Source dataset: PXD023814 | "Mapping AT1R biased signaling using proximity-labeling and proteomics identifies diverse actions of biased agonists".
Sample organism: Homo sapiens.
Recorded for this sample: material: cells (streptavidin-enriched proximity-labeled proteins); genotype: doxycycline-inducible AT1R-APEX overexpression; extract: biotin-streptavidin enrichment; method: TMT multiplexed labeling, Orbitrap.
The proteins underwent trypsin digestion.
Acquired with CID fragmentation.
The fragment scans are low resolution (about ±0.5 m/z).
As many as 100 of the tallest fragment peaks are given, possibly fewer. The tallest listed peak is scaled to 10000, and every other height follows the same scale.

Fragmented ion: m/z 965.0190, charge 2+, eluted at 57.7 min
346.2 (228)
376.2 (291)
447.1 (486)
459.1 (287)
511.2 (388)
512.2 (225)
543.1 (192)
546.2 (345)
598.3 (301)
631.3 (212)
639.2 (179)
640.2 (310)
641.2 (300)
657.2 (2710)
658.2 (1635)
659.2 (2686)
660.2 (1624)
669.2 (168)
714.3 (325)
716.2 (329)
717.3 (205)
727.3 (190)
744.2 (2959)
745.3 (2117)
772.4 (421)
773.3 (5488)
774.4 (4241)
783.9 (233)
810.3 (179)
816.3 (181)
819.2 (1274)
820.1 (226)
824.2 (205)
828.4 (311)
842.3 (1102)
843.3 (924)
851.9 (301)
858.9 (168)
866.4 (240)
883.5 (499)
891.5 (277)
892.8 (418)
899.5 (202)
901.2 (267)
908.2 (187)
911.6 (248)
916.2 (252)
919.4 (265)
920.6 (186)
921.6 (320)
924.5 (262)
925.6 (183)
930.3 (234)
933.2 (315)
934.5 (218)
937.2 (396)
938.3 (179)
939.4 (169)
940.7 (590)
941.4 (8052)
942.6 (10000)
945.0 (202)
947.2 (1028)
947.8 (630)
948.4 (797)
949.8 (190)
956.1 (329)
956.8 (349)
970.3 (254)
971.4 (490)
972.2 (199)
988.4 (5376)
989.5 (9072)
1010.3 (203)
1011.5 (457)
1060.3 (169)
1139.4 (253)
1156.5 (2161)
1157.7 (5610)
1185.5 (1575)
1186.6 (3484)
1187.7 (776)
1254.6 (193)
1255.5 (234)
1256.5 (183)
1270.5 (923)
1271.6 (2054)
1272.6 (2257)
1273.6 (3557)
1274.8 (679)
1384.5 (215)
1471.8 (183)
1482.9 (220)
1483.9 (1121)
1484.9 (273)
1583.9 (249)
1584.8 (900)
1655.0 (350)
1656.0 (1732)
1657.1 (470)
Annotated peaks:
- y4, 447.1
- b2, 459.1
- b3, 546.2
- a4, 631.3
- y6-H2O, 639.2
- y6-NH3, 640.2
- y6, 657.2
- b4, 659.2
- y7, 744.2
- b5, 773.3
- a6, 842.3
- y8, 891.5
- b7-NH3, 924.5
- b7-NH3 isotope, 925.6
- b7, 941.4
- y9-H2O, 970.3
- y9-NH3, 971.4
- y9-NH3 isotope, 972.2
- y9, 988.4
- y11-NH3, 1139.4
- y11, 1156.5
- b9, 1185.5
- b10-H2O, 1254.6
- b10-NH3, 1255.5
- b10-NH3 isotope, 1256.5
- y12, 1270.5
- b10, 1272.6
First choice: (tmt)-TQSLNPAPFSPLTAQQ
Est. probability: 0.99
Modifications: a TMT 6/10/11-plex tag on the N-terminus
Error: +1.5 ppm
Bonds covered: 9 of 15
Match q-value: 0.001
Source protein: Afadin (AFDN, P55196)
Taxon: Homo sapiens
Observed mass: 1928.023 Da
Stretches of unproven order: T1-Q2, P6-A7, P11-L12, T13-Q16